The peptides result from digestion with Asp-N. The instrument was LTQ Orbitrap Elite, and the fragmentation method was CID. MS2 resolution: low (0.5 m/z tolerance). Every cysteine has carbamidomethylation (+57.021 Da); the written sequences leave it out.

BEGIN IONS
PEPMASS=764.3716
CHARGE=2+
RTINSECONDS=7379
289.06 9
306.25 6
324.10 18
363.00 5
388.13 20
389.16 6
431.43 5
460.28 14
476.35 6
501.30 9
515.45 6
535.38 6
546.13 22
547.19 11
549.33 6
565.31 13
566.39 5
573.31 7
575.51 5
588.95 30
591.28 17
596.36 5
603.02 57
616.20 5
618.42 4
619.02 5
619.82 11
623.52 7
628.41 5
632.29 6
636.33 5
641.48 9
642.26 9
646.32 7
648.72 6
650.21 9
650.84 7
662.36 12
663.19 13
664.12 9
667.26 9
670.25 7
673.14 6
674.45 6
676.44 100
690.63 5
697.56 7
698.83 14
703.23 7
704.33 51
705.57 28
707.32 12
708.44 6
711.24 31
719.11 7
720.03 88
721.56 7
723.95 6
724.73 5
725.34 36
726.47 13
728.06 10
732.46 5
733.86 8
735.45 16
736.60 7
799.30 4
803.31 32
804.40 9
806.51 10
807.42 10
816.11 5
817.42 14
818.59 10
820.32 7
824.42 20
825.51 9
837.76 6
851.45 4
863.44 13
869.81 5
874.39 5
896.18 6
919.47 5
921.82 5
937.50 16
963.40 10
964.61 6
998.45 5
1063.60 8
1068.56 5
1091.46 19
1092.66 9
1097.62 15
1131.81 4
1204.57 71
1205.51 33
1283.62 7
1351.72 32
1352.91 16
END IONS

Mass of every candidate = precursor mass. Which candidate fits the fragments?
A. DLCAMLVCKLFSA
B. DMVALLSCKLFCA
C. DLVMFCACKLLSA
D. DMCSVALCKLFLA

A. Matched b and y ions: 22 for A, 6 for B, 8 for C and 7 for D.

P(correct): 0.99
Fragment assignments: 324.10 [y3], 389.16 [b3], 460.28 [b4 or y8-18^2], 565.31 [y5], 566.39 [y5 M+1], 573.31 [b5-18], 591.28 [b5], 603.02 [b10^2], 641.48 [y11-18^2], 650.21 [y11^2], 676.44 [b11^2], 704.33 [b6], 707.32 [y6-18 or y12^2], 720.03 [b12^2], 725.34 [y6], 726.47 [y6 M+1], 803.31 [b7], 804.40 [b7 M+1], 824.42 [y7], 825.51 [y7 M+1], 919.47 [y8-18], 937.50 [y8], 963.40 [b8], 1068.56 [y9], 1091.46 [b9], 1092.66 [b9 M+1], 1204.57 [b10], 1205.51 [b10 M+1], 1351.72 [b11], 1352.91 [b11 M+1]